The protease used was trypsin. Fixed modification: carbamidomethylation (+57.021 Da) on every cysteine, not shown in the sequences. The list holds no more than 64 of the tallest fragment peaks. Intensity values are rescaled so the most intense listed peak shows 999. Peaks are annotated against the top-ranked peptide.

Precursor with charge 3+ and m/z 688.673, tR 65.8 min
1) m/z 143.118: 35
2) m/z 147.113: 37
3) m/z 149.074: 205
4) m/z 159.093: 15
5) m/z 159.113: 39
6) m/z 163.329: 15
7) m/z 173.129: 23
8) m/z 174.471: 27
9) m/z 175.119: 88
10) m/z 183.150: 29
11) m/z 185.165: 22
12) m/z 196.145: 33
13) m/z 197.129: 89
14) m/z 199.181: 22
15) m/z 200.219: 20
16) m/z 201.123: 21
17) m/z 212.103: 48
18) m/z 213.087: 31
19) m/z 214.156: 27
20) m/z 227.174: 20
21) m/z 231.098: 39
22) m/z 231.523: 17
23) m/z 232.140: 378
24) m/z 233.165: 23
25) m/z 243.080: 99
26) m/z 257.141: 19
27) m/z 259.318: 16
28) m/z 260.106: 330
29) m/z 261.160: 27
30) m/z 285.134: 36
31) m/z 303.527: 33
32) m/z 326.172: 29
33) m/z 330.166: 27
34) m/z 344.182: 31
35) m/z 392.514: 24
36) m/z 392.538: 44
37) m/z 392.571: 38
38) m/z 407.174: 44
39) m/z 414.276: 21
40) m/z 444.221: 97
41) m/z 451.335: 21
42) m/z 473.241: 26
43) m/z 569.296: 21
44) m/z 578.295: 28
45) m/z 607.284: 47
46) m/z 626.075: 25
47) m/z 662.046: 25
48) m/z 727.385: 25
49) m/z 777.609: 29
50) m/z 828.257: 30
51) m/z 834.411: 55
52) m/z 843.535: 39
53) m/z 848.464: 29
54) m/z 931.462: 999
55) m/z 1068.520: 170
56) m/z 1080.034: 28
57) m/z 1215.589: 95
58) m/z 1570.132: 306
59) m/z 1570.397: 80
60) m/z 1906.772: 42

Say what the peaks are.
{"y1 +R": 175.12, "y2 +G": 232.14, "y4 +PD": 444.22, "y5 +Y": 607.28, "y7 +NI": 834.41, "y8 +P": 931.46, "y9 +H": 1068.52, "y10 +F": 1215.59, "b2 +MQ": 260.11, "b3 +F": 407.17, "b2-NH3": 243.08, "PN internal": 212.10, "PD internal": 213.09, "TE internal": 231.10, "FL-CO internal": 233.17, "FH-CO internal": 257.14, "FL internal": 261.16, "FH internal": 285.13, "LTE-H2O internal": 326.17, "TEV internal": 330.17, "LTE internal": 344.18}

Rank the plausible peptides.
MQFLTEVFHPNIYPDGR
P(correct): 99%
Other possibilities: none found

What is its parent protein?
Ubiquitin-conjugating enzyme E2 G2 (G4LWV8), residues 71 to 87.